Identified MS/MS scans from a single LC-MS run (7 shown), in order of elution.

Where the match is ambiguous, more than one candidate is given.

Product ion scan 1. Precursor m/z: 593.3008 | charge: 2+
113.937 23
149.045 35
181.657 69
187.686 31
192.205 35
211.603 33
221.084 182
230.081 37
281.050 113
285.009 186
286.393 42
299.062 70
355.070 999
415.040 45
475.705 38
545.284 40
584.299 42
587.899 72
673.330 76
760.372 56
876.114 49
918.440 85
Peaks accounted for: {"y6+": 545.284, "prec-H2O++": 584.299, "y7+": 673.330, "y8+": 760.372, "y10+": 918.440}
Candidates, best first: {"GPLGTSQGGANAR": "probable"}
Neutral mass: 1184.587 Da
Order not shown by the fragments: G1-L3, G4-T5, G8-R13

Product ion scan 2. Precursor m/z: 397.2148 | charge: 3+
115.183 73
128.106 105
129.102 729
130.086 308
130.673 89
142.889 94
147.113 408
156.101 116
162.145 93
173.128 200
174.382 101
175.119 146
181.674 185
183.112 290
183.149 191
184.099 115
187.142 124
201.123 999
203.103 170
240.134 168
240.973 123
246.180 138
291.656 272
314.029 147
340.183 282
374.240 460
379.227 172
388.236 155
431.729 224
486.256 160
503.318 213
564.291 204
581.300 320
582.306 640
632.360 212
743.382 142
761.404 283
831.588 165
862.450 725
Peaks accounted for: {"y1-H2O+": 129.102, "y1-NH3+": 130.086, "y1+": 147.113, "a2+": 201.123, "y2+": 246.180, "y7++": 431.729, "int EEKV": 486.256, "y4+": 503.318, "y5+": 632.360, "y6+": 761.404, "y7+": 862.450}
Candidates, best first: {"VEVTEEEKVK": "confident"}
Neutral mass: 1188.623 Da
Order not shown by the fragments: V1-V3, E7-K8

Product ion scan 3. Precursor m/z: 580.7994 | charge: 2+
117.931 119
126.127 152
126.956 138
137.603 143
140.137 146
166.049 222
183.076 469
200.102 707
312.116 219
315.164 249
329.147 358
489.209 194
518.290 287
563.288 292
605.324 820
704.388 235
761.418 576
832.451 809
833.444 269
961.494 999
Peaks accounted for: {"b2-NH3+": 183.076, "b2+": 200.102, "b3-NH3+": 312.116, "int LNS": 315.164, "b3+": 329.147, "y5+": 518.290, "y6+": 605.324, "y7+": 704.388, "y8+": 761.418, "y9+": 832.451, "y10+": 961.494}
Candidates, best first: {"AQEAGVSGLNSK": "confident"}
Protein match: (thale cress) hypothetical protein (At1g73940, A0A178W7B5)
Residues: 80-91
Species: Arabidopsis thaliana
Neutral mass: 1159.584 Da
Order not shown by the fragments: A1-Q2, G8-K12

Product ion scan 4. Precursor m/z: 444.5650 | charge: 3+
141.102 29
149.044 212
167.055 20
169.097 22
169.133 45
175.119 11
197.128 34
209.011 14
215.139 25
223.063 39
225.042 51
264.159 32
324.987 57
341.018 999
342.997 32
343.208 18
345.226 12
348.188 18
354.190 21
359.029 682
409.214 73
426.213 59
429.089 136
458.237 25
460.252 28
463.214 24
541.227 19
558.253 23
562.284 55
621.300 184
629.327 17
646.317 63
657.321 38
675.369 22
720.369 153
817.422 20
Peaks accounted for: {"b2-NH3+": 169.097, "y3+": 348.188, "y4+": 463.214, "b5-NH3+": 541.227, "b5+": 558.253, "y5+": 562.284, "a6+": 629.327, "b6+": 657.321, "y6+": 675.369}
Candidates, best first: {"KGEENVIVDNSK": "probable"}
Neutral mass: 1330.673 Da
Order not shown by the fragments: K1-N5, N10-K12

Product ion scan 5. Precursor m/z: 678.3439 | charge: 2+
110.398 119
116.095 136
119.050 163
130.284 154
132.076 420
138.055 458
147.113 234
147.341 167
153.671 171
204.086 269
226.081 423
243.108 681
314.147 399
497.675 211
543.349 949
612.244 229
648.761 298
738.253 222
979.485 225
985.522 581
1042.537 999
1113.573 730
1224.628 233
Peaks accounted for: {"y1+": 147.113, "b2-NH3+": 226.081, "b2+": 243.108, "b3+": 314.147, "y5+": 543.349, "y9+": 985.522, "y10+": 1042.537, "y11+": 1113.573, "y12-NH3+": 1224.628}
Candidates, best first: {"NQAGPETDPSLVK": "probable"}
Neutral mass: 1354.673 Da
Order not shown by the fragments: N1-Q2, P5-D8, P9-V12

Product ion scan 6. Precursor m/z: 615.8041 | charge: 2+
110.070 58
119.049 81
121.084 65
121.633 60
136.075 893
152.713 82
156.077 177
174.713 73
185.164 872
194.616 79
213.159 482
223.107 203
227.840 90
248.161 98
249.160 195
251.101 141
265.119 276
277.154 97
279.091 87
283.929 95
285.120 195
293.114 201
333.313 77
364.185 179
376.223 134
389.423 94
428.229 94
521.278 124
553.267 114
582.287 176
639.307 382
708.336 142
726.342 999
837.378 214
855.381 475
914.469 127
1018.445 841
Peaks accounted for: {"Y immonium": 136.075, "a2+": 185.164, "b2+": 213.159, "int YS-CO": 223.107, "int YS": 251.101, "b3+": 376.223, "b7-H2O+": 837.378, "b7+": 855.381, "y9+": 1018.445}
Candidates, best first: {"LVYDYSNTGAK": "probable"}
Neutral mass: 1229.594 Da
Order not shown by the fragments: L1-V2, D4-N7, T8-K11

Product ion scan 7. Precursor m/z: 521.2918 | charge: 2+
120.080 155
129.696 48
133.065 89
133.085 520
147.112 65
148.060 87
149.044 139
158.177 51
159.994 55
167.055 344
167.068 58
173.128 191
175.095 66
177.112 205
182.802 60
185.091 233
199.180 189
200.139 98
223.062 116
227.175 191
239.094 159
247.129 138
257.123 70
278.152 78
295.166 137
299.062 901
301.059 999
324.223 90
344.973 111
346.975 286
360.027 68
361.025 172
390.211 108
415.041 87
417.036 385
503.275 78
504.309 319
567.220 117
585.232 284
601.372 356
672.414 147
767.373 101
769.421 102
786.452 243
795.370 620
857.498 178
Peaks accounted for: {"y1+": 147.112, "b2+": 185.091, "y2+": 278.152, "y5+": 601.372, "y6+": 672.414, "y7-NH3+": 769.421, "y7+": 786.452}
Candidates, best first: {"(+42.01)-AAANAPIIMK": "confident"}
Neutral mass: 1040.569 Da
Order not shown by the fragments: A1-A2, P6-I8

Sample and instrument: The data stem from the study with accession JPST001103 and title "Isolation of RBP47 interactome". This one is from Arabidopsis thaliana. Sample conditions: material: leaf; extract: anti-GFP immunoprecipitate, on-bead tryptic digest. Digestion of the proteins employed trypsin. The measurements were made on LTQ Orbitrap.